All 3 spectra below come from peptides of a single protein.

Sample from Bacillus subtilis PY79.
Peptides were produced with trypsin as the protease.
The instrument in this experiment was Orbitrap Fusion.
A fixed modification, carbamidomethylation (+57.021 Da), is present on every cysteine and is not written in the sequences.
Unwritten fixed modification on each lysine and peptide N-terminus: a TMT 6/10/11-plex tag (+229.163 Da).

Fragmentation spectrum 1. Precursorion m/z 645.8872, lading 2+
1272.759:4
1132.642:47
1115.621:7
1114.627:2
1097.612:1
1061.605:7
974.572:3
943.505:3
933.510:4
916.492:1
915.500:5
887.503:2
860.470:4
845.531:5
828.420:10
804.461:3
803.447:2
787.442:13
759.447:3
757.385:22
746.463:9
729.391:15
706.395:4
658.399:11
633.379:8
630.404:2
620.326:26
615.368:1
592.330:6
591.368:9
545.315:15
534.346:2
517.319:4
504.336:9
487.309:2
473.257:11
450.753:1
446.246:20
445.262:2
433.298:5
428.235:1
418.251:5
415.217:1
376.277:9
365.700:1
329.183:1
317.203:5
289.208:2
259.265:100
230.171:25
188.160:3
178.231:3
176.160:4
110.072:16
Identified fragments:
ion	m/z
y1	376.277
y2	504.336
y3	633.379
y4	746.463
y5	845.531
y6	974.572
b1	317.203
b2	446.246
b3	545.315
b4	658.399
b5	787.442
b6	915.500
y2-NH3	487.309
y3-H2O	615.368
b2-H2O	428.235
a1	289.208
a2	418.251
a3	517.319
a4	630.404
a5	759.447
a6	887.503
cleaved tag	230.171
Interpretation: SEVLEQK
Estimated probability: 0.99
Also possible: none in contention

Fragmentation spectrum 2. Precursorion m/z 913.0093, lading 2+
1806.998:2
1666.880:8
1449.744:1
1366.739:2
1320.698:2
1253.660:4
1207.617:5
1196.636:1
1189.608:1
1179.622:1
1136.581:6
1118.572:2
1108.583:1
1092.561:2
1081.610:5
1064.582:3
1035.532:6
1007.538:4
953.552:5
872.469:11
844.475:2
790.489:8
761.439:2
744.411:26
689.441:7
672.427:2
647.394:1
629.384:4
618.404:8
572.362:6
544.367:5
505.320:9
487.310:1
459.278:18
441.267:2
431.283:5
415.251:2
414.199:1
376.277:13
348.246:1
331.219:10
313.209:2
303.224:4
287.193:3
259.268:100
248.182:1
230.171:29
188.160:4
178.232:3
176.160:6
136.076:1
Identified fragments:
ion	m/z
y1	376.277
y2	505.320
y3	618.404
y4	689.441
y5	790.489
y6	953.552
y7	1081.610
y8	1196.636
y9	1253.660
y10	1366.739
b1	331.219
b2	459.278
b3	572.362
b4	629.384
b5	744.411
b6	872.469
b7	1035.532
b8	1136.581
b9	1207.617
b10	1320.698
b11	1449.744
y2-H2O	487.310
y7-NH3	1064.582
y8-NH3	1179.622
b2-H2O	441.267
b8-H2O	1118.572
b9-H2O	1189.608
a1	303.224
a2	431.283
a3	544.367
a6	844.475
a7	1007.538
a8	1108.583
int(QLGD)	414.199
imm. Y	136.076
cleaved tag	230.171
Interpretation: TQLGDQYTALEK
Estimated probability: 0.99
Also possible: none in contention

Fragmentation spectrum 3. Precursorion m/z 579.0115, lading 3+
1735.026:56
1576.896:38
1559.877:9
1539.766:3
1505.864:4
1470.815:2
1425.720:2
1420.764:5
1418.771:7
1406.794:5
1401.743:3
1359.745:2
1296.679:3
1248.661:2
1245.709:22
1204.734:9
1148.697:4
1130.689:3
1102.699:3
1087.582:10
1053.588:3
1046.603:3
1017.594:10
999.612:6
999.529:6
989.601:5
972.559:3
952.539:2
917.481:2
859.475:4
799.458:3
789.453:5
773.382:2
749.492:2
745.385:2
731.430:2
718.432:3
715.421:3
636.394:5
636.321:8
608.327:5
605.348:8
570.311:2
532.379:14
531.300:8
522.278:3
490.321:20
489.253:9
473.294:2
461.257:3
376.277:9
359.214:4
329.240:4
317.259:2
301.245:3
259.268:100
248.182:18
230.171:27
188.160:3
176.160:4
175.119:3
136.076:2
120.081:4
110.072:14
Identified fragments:
ion	m/z
y1	376.277
y2	490.321
y3	605.348
y4	718.432
y6	1204.734
y8	1406.794
b1	329.240
b3	531.300
b5	1017.594
b6	1130.689
b7	1245.709
b8	1359.745
y2-NH3	473.294
a1	301.245
a5	989.601
p	1735.026
cleaved tag	230.171
Interpretation: VSDKEIDNK
Estimated probability: 0.99
Also possible: none in contention

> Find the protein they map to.
Foldase protein PrsA (prsA, P24327).

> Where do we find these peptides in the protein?
VSDKEIDNK (69-77), TQLGDQYTALEK (83-94), SEVLEQK (238-244).

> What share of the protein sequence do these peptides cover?
10% coverage, from 28 of 292 residues.